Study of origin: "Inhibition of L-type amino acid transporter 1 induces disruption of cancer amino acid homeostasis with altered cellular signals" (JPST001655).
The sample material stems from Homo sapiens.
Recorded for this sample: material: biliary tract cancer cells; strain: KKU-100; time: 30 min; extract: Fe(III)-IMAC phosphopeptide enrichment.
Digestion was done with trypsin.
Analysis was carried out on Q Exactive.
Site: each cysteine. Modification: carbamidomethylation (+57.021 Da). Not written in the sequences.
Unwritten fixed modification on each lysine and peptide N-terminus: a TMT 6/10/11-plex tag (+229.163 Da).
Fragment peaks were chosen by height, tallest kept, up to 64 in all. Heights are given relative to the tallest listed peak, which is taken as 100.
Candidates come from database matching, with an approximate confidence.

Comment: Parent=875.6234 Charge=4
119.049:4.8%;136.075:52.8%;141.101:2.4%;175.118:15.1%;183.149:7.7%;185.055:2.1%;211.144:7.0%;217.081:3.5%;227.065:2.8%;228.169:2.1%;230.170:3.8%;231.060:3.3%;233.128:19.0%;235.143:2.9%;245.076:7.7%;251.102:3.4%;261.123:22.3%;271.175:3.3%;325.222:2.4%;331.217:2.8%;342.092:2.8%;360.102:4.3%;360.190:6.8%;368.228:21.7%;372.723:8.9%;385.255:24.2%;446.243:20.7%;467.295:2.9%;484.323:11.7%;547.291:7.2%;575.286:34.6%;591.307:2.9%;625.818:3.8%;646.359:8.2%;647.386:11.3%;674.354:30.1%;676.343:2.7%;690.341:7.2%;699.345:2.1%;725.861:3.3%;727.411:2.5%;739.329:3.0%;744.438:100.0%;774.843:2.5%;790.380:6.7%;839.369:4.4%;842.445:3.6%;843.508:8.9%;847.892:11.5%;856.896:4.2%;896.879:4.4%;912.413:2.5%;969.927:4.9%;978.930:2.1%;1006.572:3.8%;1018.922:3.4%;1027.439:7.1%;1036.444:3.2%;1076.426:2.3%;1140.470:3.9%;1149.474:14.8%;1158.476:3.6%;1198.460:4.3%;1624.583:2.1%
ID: TDEVPAGGS(ph)RS(ph)EAEDEDDEDYVPYVPLR (near certain, 99%)
Calculated monoisotopic mass: 3498.4592 Da; Precursor neutral mass: 3498.464 Da
Interpreted peaks:
136.075  Imm-Y
175.118  y1
183.149  internal PL-CO
211.144  internal PL
217.081  internal DE-CO
227.065  internal DE-H2O
230.170  intact tag
231.060  internal DD
233.128  internal PY-CO
245.076  internal DE
261.123  internal PY
271.175  y2-NH3
331.217  b1
342.092  internal DED-H2O
360.102  internal DED
360.190  internal YVP
368.228  y3-NH3
372.723  y6²⁺
385.255  y3
446.243  b2
467.295  y4-NH3
484.323  y4
547.291  a3
575.286  b3
591.307  b10-H3PO4²⁺
625.818  y10²⁺
646.359  a4
647.386  y5
674.354  b4
727.411  y6-NH3
739.329  b12-H3PO4²⁺
744.438  y6
774.843  b13-H3PO4²⁺
839.369  b14-H3PO4²⁺
842.445  b6
843.508  y7
896.879  b15-H3PO4²⁺
1006.572  y8
1018.922  b17-H3PO4²⁺
1027.439  y17²⁺
1076.426  b18-H3PO4²⁺
1198.460  b20-H3PO4²⁺